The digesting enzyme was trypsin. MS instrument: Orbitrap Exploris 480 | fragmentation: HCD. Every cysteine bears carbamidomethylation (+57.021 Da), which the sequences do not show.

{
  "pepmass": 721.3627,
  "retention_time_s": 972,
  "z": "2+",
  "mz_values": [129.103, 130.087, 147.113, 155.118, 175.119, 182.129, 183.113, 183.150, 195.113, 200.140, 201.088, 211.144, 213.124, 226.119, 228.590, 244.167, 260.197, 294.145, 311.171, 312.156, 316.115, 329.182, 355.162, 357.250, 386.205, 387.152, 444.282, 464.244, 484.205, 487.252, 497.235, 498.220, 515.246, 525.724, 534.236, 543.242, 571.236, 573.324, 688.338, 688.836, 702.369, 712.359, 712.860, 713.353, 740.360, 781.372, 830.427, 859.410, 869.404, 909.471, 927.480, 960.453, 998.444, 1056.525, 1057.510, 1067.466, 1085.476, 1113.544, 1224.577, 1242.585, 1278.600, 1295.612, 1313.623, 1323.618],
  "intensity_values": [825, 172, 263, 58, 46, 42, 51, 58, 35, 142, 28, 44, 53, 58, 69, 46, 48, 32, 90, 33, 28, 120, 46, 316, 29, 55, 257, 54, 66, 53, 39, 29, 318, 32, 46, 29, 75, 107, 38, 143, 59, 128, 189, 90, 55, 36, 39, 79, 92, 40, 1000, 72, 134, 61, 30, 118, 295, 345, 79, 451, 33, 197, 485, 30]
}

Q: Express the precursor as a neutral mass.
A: Neutral mass = 2 × (m/z − 1.00728) = 1440.711 Da.

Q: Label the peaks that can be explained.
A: 129.103 y(1)-H2O+; 130.087 y(1)-NH3+; 147.113 y(1)+; 182.129 b(2)-H2O+; 183.113 b(2)-NH3+; 183.150 internal PL-CO; 200.140 b(2)+; 201.088 internal AE; 211.144 internal PL; 226.119 internal PQ; 260.197 y(2)+; 311.171 b(3)-H2O+; 312.156 b(3)-NH3+; 316.115 internal EGE; 329.182 b(3)+; 355.162 internal EPQ; 357.250 y(3)+; 386.205 b(4)+; 387.152 internal QEE; 444.282 y(4)+; 464.244 y(8)++; 484.205 internal EPQE; 487.252 a(5)+; 497.235 b(5)-H2O+; 498.220 b(5)-NH3+; 515.246 b(5)+; 534.236 b(10)-H2O++; 543.242 b(10)++; 571.236 internal PQEES; 573.324 y(5)+; 702.369 y(6)+; 712.359 precursor-H2O++; 712.860 precursor-H2O++ isotope; 740.360 b(7)+; 830.427 y(7)+; 869.404 b(8)+; 909.471 y(8)-H2O+; 927.480 y(8)+; 998.444 b(9)+; 1056.525 y(9)+; 1067.466 b(10)-H2O+; 1085.476 b(10)+; 1113.544 y(10)+; 1224.577 y(11)-H2O+; 1242.585 y(11)+; 1295.612 b(12)+; 1313.623 y(12)+

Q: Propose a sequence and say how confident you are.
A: KAEGEPQEESPLK
Reliability: 99%
Alternative assignments: nothing close